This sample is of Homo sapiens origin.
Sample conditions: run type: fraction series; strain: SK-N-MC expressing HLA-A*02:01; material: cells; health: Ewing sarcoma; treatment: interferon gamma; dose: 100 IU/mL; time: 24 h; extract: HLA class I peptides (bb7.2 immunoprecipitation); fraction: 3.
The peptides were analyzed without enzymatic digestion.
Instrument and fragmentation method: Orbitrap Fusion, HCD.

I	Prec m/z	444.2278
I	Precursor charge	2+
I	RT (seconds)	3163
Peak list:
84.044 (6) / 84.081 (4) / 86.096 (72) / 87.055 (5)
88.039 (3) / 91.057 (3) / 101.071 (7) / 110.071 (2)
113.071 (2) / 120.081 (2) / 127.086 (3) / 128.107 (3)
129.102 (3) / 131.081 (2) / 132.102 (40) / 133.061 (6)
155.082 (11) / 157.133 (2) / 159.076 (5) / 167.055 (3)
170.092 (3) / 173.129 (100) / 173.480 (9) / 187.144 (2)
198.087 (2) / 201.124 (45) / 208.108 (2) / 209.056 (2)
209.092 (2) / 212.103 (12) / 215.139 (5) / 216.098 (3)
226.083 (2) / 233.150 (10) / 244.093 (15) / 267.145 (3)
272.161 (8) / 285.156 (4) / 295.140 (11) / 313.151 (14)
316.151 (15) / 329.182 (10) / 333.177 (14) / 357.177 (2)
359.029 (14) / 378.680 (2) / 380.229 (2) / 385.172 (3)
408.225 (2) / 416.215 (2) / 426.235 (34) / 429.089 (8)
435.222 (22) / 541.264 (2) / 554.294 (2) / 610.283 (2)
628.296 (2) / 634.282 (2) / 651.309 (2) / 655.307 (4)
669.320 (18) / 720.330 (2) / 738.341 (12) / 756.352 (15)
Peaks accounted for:
- 84.044: imm(Q-NH3)
- 86.096: imm(L/I)
- 88.039: imm(D)
- 101.071: imm(Q)
- 127.086: internal-PG-CO
- 131.081: internal-GT-CO
- 132.102: y1
- 155.082: internal-PG
- 159.076: internal-GT
- 173.129: a2
- 198.087: internal-GGT-H2O
- 201.124: b2
- 212.103: internal-PGG
- 215.139: y2-H2O
- 216.098: internal-GGT
- 233.150: y2
- 244.093: internal-DQ
- 272.161: y3-H2O
- 313.151: internal-PGGT
- 316.151: b3
- 329.182: y4-H2O
- 357.177: internal-LDQ
- 426.235: y5-H2O
- 435.222: prec-H2O 2+
- 541.264: b5
- 554.294: y6-H2O
- 655.307: b7
- 669.320: y7-H2O
- 738.341: b8-H2O
- 756.352: b8
Suggested sequence: SLDQPGGTL (99%)
Formula: C37H62N10O15 | Calculated mass: 886.4396 Da | Matched intensity: 79% | Bond coverage: 5 of 8 | Protein: Transcription intermediary factor 1-beta (TRIM28, Q13263) | Taxon: Homo sapiens | Order taken from the database: S1-L2, Q4-P5